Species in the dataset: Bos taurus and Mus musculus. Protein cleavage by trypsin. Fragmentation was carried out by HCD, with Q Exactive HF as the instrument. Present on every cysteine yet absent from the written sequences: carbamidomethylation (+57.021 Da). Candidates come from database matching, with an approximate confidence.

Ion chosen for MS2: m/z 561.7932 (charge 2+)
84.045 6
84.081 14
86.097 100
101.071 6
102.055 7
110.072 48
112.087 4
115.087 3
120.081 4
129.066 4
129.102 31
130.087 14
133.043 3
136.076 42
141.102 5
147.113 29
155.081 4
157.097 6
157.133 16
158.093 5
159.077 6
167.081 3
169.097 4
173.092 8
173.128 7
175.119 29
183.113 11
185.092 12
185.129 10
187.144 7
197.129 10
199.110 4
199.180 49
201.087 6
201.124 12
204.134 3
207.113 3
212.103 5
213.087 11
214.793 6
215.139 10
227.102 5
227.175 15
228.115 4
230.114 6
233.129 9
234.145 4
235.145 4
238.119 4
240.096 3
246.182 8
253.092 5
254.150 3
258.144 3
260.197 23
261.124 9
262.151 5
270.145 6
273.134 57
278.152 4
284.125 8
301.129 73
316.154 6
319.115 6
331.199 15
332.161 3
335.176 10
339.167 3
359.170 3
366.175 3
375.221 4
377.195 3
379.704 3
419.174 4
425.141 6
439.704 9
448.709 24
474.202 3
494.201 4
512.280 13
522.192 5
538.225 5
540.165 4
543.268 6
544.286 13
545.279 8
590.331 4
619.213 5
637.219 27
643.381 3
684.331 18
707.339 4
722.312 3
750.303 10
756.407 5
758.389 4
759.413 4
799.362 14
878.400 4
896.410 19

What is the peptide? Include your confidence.
* ILPDGDHDLK (confident)

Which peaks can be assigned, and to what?
147.11 y1, 260.20 y2, 375.22 y3, 512.28 y4, 684.33 y6, 799.36 y7, 896.41 y8, 448.71 y8 2+, 227.18 b2, 129.10 y1-H2O, 130.09 y1-NH3, 878.40 y8-H2O, 439.70 y8-H2O 2+, 199.18 a2, 366.18 internal HDL, 425.14 internal DGDH, 522.19 internal PDGDH, 637.22 internal PDGDHD, 84.08 imm K-NH3, 86.10 imm L/I, 110.07 imm H

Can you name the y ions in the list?
y1, y2, y3, y4, y6, y7 and y8.

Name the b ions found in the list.
b2.

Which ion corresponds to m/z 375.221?
The peak at m/z 375.221 comes from y3, that is, the last 3 residues (DLK), charge 1+.

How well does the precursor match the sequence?
Calculated m/z: 561.7931; error: +0.1 ppm.